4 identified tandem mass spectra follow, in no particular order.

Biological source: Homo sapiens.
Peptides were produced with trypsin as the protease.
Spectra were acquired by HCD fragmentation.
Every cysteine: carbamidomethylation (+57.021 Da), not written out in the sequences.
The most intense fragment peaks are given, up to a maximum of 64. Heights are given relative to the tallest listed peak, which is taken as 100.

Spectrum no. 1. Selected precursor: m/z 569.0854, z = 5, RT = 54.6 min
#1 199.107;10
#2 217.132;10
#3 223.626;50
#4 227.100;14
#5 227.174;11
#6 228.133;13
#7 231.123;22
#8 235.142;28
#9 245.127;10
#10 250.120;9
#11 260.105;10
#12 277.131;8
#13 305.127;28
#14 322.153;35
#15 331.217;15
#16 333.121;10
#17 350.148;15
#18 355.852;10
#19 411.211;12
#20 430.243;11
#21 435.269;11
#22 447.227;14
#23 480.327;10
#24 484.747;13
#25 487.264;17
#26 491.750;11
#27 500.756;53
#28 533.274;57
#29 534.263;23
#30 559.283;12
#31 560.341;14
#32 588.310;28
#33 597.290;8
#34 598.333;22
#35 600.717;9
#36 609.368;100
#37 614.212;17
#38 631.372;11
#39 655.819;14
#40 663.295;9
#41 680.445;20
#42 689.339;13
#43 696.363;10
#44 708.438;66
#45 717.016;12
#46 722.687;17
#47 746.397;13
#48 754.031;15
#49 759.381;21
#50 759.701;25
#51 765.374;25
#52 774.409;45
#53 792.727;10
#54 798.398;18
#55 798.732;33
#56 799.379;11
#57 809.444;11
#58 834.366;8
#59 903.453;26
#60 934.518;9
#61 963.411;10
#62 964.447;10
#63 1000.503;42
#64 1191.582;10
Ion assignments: 331.217 y2, 223.626 y3^2, 411.211 y6^2, 484.747 y7^2, 533.274 y8^2, 355.852 y8^3, 722.687 y16^3, 765.374 y17^3, 798.398 y18^3, 350.148 b2, 799.379 b18^3, 759.381 b6-H2O, 322.153 a2, 798.732 y18^3 13C
Peptide: WYVVQTNYDRWKHPFFLDDRR - 90%
Molecular formula: C134H185N37O33
Protein match: Acid ceramidase (ASAH1, Q13510)
Species: Homo sapiens
Residues whose order the peaks leave open: W1-Y2, T6-H13, F16-D18

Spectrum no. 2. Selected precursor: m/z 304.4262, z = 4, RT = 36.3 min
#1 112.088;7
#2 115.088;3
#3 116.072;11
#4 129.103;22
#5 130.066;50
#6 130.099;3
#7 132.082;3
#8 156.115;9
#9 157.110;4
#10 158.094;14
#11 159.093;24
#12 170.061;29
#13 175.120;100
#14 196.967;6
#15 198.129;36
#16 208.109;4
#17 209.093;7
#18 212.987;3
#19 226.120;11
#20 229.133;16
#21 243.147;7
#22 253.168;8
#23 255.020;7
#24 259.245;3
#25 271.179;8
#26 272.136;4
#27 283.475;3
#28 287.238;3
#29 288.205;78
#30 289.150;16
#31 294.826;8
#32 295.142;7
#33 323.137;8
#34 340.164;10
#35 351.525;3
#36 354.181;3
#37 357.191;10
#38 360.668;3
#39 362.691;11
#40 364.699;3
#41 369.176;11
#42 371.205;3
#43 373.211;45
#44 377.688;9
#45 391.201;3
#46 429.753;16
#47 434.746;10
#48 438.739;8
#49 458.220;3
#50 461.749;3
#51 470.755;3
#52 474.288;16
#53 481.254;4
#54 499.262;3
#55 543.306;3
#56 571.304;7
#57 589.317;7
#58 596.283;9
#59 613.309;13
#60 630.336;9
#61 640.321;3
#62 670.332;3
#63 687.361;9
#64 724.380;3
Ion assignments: 175.120 y1, 288.205 y2, 474.288 y3, 589.317 y4, 373.211 y5^2, 429.753 y6^2, 243.147 b2, 357.191 b3, 371.205 b6^2, 157.110 y1-H2O, 158.094 y1-NH3, 271.179 y2-NH3, 229.133 y3-NH3^2, 571.304 y4-H2O, 364.699 y5-NH3^2, 226.120 b2-NH3, 340.164 b3-NH3, 724.380 b6-NH3, 362.691 b6-NH3^2, 272.136 internal-RD, 458.220 internal-RDW, 499.262 internal-NLRD, 112.088 Imm-R-NH3, 159.093 Imm-W
Peptide: KNNLRDWLR - 99%
Molecular formula: C53H87N19O14
Residues whose order the peaks leave open: K1-N2

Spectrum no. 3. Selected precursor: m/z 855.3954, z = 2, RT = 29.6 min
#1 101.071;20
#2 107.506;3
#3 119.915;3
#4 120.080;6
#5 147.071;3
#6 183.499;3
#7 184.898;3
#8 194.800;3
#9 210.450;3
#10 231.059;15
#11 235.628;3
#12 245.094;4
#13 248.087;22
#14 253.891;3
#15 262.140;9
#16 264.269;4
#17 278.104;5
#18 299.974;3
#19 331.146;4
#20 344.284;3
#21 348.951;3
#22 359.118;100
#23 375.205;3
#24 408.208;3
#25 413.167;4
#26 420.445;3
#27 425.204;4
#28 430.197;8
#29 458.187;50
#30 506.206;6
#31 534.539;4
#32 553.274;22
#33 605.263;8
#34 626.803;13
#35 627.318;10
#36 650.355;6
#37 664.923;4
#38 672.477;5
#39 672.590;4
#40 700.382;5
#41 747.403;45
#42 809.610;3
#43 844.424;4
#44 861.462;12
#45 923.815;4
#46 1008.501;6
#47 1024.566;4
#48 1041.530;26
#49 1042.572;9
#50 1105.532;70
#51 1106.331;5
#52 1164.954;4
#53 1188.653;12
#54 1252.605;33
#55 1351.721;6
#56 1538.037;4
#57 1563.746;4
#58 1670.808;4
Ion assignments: 262.140 y2, 425.204 y3, 650.355 y5, 747.403 y6, 861.462 y7, 1008.501 y8, 1105.532 y9, 553.274 y9^2, 1252.605 y10, 626.803 y10^2, 231.059 b2, 359.118 b3, 458.187 b4, 605.263 b5, 844.424 y7-NH3, 430.197 a4, 245.094 internal-PM(ox), 375.205 internal-QVF, 506.206 internal-FPM(ox)N, 101.071 Imm-Q, 120.080 Imm-F
Peptide: DDQVFPM(ox)NPPKYDK - 99%
Molecular formula: C76H112N18O25S
Residues whose order the peaks leave open: P10-K11, D13-K14

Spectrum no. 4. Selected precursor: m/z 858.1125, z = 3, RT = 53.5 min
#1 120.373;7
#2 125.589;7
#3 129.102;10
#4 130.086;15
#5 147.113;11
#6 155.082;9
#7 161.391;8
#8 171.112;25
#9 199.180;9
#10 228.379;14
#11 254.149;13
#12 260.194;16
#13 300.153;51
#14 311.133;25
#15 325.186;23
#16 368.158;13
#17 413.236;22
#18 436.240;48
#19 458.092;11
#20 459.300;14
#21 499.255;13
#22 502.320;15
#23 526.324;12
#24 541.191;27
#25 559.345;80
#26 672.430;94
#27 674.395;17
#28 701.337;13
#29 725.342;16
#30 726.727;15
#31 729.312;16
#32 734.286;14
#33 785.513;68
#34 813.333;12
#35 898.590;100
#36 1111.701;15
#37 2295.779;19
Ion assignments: 147.113 y1, 260.194 y2, 502.320 y4, 559.345 y5, 672.430 y6, 785.513 y7, 898.590 y8, 1111.701 y10, 129.102 y1-H2O, 130.086 y1-NH3, 171.112 internal-IG, 300.153 internal-IGE, 413.236 internal-IIGE
Peptide: (ac)-VATAQDDVTGDGTTSNVLIIGELLK - 90%
Molecular formula: C110H186N28O42
Protein match: T-complex protein 1 subunit zeta-2 (CCT6B, Q92526)
Species: Homo sapiens
Residues whose order the peaks leave open: V1-S15, N16-V17, E22-L23